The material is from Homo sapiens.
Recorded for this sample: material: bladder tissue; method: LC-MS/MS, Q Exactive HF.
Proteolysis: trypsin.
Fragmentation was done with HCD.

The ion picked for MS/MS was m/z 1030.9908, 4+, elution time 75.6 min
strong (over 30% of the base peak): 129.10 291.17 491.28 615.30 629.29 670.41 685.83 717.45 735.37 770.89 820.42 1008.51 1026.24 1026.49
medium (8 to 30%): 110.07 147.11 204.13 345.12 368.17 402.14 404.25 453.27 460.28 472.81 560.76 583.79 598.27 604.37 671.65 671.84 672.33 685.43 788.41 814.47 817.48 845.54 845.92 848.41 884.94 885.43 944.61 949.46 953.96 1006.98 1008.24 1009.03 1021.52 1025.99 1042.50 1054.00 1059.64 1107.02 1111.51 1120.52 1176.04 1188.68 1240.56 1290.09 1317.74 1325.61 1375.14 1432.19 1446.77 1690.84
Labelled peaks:
ion	m/z
y1	147.11
y2	204.13
y3	291.17
y4	404.25
y5	491.28
y6	604.37
y7	717.45
y8	845.54
y9	944.61
y9++	472.81
y10	1059.64
y11	1188.68
y13	1446.77
y14++	788.41
y15	1690.84
y15++	845.92
y17++	953.96
y19++	1054.00
y20++	1111.51
y21++	1176.04
y22++	1240.56
y23++	1290.09
y24++	1325.61
y25++	1375.14
y1-H2O	129.10
p-H2O++++	1026.49
immonium H	110.07
Ranked matches: {"[Acetyl]-C[Carbamidomethyl]GSGPVHISGQHLVAVEEDAESEDEEEEDVKLLSISGK": "fairly confident"}
Elemental formula: C172H274N46O69S; Matched intensity: 38%; Organism: Homo sapiens; Measured neutral mass: 4119.934 Da